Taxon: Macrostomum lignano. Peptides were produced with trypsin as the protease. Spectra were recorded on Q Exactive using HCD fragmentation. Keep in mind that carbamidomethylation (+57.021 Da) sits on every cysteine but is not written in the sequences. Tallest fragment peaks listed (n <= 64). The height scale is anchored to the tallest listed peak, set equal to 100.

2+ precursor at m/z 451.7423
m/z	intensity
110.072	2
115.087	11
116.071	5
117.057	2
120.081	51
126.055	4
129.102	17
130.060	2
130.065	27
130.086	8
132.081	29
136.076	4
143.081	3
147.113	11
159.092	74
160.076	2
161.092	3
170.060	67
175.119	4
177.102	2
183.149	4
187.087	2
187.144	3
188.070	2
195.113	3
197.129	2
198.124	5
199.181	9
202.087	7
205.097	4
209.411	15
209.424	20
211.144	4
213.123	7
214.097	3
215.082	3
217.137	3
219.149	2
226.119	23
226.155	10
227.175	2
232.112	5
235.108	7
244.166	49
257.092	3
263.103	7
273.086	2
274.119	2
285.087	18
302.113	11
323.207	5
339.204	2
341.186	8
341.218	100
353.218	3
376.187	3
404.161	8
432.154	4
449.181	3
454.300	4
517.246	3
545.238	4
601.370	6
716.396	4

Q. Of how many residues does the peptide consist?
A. The peptide is 7 residues long.

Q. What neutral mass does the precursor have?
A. It comes to 901.470 Da, via (m/z − 1.00728) × 2.

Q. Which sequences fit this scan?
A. WDFLPPK, probability 0.99

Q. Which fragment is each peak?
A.
147.11 → y1
244.17 → y2
341.22 → y3
454.30 → y4
601.37 → y5
716.40 → y6
302.11 → b2
449.18 → b3
129.10 → y1-18
130.09 → y1-17
226.16 → y2-18
323.21 → y3-18
274.12 → a2
183.15 → int LP-28
195.11 → int PP
211.14 → int LP
235.11 → int DF-28
263.10 → int DF
376.19 → int DFL
120.08 → imm(F)
159.09 → imm(W)

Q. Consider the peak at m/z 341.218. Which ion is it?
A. For m/z 341.218, the assignment is y3: the last 3 residues (PPK), charge 1+.

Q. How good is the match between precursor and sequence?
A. The deviation from the calculated m/z of 451.7422 is +0.3 ppm.

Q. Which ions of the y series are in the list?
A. y1, y2, y3, y4, y5 and y6.